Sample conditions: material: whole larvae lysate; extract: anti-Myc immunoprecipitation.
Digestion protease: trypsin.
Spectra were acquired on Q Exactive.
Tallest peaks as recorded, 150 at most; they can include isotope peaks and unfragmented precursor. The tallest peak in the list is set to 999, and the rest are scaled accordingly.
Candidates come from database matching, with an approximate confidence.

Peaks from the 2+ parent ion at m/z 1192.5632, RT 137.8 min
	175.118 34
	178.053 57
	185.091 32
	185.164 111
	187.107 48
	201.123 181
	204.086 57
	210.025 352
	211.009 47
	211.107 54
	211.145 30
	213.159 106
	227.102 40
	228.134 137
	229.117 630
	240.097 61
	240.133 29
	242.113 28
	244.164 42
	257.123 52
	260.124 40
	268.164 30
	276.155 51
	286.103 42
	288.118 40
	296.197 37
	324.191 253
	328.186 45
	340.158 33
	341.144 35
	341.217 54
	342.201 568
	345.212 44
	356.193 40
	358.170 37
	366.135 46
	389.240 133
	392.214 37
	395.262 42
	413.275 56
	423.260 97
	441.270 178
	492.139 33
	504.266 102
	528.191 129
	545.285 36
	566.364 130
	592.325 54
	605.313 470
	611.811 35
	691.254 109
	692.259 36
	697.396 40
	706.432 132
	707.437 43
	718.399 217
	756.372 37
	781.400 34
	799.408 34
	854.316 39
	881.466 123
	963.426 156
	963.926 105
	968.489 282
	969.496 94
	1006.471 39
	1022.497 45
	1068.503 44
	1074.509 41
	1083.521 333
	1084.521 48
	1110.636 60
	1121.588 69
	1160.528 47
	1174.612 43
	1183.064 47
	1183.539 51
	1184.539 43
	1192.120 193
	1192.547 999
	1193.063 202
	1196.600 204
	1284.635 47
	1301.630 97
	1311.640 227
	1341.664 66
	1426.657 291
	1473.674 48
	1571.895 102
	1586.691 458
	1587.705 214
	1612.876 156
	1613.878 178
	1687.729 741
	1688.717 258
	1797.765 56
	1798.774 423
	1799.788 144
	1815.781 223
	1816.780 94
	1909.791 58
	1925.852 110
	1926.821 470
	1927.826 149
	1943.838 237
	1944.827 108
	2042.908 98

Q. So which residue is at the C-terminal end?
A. K, lysine.

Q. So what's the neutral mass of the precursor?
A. 2383.112 Da, where the mass equals 2 times (m/z − 1.00728).

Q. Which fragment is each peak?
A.
1687.729: y_14
229.117: b_2
342.201: b_3
605.313: y_5
1926.821: y_16-NH3
1586.691: y_13
1798.774: y_15-NH3
1083.521: y_9
1426.657: y_12
968.489: y_8
324.191: b_3-H2O
1943.838: y_16
1311.640: y_11
1815.781: y_15
718.399: y_6
1587.705: y_13 isotope
1196.600: y_10
201.123: a_2
441.270: b_4
963.426: y_16-H2O²⁺
1927.826: y_16-NH3 isotope
1799.788: y_15-NH3 isotope
228.134: internal-VQ
389.240: y_3
881.466: y_7
185.164: internal-VL-CO
1925.852: y_16-H2O
1944.827: y_16 isotope
213.159: internal-VL
963.926: y_16-H2O²⁺ isotope
504.266: y_4
2042.908: y_17
423.260: b_4-H2O
1816.780: y_15 isotope
969.496: y_8 isotope
413.275: a_4
1797.765: y_15-H2O
341.217: internal-LVQ
211.107: b_2-H2O
257.123: internal-QQ
276.155: y_2
1183.539: p-H2O²⁺
1084.521: y_9 isotope
356.193: internal-VQQ
697.396: b_6
358.170: internal-QQT
781.400: b_7-NH3
340.158: internal-QQT-H2O
492.139: internal-TC[Carbamidomethyl]DD

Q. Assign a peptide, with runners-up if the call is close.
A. {"EVLVQQTC[Carbamidomethyl]DDIDSYITDLEK": 0.99}

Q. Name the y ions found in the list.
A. y2, y3, y4, y5, y6, y7, y8, y9, y10, y11, y12, y13, y14, y15, y16 and y17.

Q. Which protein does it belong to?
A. Spectrin beta chain (beta-Spec, Q00963), residues 1382 to 1401; number of other genes with the same peptide: 1.

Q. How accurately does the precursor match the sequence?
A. Theoretical m/z = 1192.5623, thus error = +0.7 ppm.

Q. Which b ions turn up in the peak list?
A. b2, b3, b4 and b6.